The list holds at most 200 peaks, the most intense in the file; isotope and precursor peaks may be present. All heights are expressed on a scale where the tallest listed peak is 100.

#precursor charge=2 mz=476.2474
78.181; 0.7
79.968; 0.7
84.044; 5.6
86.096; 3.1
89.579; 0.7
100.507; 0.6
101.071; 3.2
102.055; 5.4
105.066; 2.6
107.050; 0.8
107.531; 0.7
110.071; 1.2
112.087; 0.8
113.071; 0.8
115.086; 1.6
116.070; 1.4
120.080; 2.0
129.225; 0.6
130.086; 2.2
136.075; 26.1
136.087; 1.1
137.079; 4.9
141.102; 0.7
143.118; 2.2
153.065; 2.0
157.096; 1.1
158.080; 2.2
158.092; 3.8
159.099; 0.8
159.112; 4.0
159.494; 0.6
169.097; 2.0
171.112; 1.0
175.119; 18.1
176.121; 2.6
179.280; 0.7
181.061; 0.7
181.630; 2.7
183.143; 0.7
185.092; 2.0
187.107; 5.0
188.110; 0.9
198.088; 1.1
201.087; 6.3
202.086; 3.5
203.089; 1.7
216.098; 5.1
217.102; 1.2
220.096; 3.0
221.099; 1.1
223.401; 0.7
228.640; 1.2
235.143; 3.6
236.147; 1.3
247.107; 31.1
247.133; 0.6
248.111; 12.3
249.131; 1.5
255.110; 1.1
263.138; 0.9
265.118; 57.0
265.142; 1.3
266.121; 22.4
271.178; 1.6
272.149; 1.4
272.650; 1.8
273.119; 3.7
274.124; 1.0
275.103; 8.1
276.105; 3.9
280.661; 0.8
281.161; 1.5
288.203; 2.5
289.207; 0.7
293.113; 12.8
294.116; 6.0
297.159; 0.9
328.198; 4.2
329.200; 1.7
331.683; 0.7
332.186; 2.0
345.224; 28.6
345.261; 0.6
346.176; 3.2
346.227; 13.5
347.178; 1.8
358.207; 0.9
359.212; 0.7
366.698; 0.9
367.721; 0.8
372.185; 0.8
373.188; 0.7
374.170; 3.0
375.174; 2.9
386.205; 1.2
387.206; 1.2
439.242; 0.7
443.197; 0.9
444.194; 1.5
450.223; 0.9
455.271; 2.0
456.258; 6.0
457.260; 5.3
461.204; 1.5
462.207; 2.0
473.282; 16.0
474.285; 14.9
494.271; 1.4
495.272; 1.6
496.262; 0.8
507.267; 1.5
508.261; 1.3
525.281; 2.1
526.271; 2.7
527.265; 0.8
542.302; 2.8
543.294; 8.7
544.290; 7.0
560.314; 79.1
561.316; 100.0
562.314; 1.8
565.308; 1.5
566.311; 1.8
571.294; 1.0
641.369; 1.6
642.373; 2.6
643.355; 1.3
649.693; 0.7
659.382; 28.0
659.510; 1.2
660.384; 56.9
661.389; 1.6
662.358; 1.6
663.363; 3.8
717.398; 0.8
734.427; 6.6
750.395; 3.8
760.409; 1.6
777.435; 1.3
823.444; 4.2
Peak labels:
ion	m/z
y1 +R	175.119
y2 +L	288.203
y3 +G	345.224
y4 +Q	473.282
y5 +S	560.314
y5²⁺	280.661
y6 +V	659.382
b2 +EY	293.113
y1-NH3	158.092
y2-NH3	271.178
y3-NH3	328.198
y4-H2O	455.271
y4-NH3	456.258
y5-H2O	542.302
y5-NH3²⁺	272.149
y6-H2O	641.369
b2-H2O	275.103
b3-H2O	374.170
b4-H2O	461.204
a1	102.055
a2	265.118
int(GL-CO)	143.118
int(VS-CO)	159.112
int(VS-H2O)	169.097
int(GL)	171.112
int(VS)	187.107
int(SQ-H2O)	198.088
int(SQ)	216.098
int(YV-CO)	235.143
int(SQG-H2O)	255.110
int(YV)	263.138
int(SQG)	273.119
int(VSQG)	372.185
int(SQGL)	386.205
E-H2O immonium	84.044
L/I immonium	86.096
Q immonium	101.071
R-NH3 immonium	112.087
Y immonium	136.075
Y immonium+i	137.079
y1+i	176.121
int(VS)+i	188.110
int(SQ)+i	217.102
int(YV-CO)+i	236.147
a2+i	266.121
int(SQG)+i	274.124
y2+i	289.207
b2+i	294.116
y3-NH3+i	329.200
y3+i	346.227
Candidates:
1. EYVSQGLR: 0.99
Molecular formula: C41H66N12O14
Calculated mass: 950.4821 Da
Intensity explained: 53%
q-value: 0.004
Cleavage: one end was not made by the enzyme
Residues whose order the peaks leave open: E1-Y2

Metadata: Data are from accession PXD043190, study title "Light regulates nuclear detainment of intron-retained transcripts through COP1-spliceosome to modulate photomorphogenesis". Material from Arabidopsis thaliana was analysed. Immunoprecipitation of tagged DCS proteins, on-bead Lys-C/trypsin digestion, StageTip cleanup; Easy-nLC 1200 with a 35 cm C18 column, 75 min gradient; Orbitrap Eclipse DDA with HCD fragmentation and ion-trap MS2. Conditions of this sample: genotype: DCS3 overexpression (HA tag); treatment: immunoprecipitation bait DCS3 (HA tag). Enzyme: trypsin. Note that fragmentation was by HCD.